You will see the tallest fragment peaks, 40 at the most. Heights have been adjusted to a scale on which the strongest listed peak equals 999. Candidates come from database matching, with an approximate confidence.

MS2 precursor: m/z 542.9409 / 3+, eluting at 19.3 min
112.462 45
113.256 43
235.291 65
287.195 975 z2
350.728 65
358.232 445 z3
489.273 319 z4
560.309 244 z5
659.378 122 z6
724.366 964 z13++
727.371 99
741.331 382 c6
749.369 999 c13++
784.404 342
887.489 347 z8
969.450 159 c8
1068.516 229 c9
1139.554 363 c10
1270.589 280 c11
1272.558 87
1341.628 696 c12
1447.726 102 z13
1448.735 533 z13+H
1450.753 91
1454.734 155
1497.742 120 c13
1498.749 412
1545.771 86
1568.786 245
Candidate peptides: {"YNPPDHEVVAMARK": "99%"}
Modified residues: none
Monoisotopic mass: 1625.7984 Da
Cleavages seen: 8 of 13
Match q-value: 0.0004
Measured neutral mass: 1625.801 Da
Residues whose order the peaks leave open: N2-H6, E7-V8

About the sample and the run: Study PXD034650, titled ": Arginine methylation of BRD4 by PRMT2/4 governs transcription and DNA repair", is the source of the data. Species: Homo sapiens. The sample: strain: HEK293T; material: Myc-BRD4 immunoprecipitate gel band; genotype: overexpression of Myc-BRD4. The protease here was trypsin. The spectra come from Orbitrap Fusion Lumos, and fragmentation was by ETD.